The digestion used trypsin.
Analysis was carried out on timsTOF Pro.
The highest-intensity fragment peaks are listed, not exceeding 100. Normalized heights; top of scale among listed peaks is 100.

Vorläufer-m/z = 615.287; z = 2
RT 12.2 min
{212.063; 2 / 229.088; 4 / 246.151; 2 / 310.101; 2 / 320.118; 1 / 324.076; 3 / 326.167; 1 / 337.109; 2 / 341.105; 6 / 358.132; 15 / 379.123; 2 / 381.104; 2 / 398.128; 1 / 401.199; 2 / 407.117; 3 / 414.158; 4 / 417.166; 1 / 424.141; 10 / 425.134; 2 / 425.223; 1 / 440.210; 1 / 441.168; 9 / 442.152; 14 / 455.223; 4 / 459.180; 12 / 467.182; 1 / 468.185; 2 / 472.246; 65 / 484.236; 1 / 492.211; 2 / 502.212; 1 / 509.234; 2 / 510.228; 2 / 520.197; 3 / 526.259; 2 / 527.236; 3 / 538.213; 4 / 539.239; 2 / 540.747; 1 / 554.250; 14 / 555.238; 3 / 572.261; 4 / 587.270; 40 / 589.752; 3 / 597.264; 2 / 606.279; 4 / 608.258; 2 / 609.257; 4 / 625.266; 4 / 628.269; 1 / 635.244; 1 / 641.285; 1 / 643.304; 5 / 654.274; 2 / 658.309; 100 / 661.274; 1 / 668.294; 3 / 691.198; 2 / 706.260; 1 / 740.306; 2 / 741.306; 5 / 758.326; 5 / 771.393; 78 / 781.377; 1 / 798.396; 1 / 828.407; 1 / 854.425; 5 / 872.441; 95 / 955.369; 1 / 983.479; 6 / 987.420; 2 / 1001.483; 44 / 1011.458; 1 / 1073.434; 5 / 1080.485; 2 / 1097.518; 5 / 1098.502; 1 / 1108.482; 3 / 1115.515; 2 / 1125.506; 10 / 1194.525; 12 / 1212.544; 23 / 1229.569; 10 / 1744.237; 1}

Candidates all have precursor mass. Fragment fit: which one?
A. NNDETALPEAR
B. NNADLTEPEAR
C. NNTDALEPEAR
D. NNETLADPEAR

D, peptide NNETLADPEAR. For the b and y ions, the match counts are 4 for A, 4 for B, 4 for C and 12 for D.

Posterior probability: 99%
Annotated peaks:
* 212.063 = b2-NH3
* 229.088 = b2
* 246.151 = y2
* 341.105 = b3-NH3
* 358.132 = b3
* 401.199 = internal TLAD
* 441.168 = b4-H2O
* 442.152 = b4-NH3
* 455.223 = y4-NH3
* 459.180 = b4
* 472.246 = y4
* 554.250 = b5-H2O
* 555.238 = b5-NH3
* 572.261 = b5
* 587.270 = y5
* 606.279 = precursor-H2O++
* 641.285 = y6-NH3
* 643.304 = b6
* 658.309 = y6
* 740.306 = b7-H2O
* 741.306 = b7-NH3
* 758.326 = b7
* 771.393 = y7
* 854.425 = y8-H2O
* 872.441 = y8
* 983.479 = y9-H2O
* 1001.483 = y9
* 1097.518 = y10-H2O
* 1098.502 = y10-NH3
* 1115.515 = y10
* 1229.569 = precursor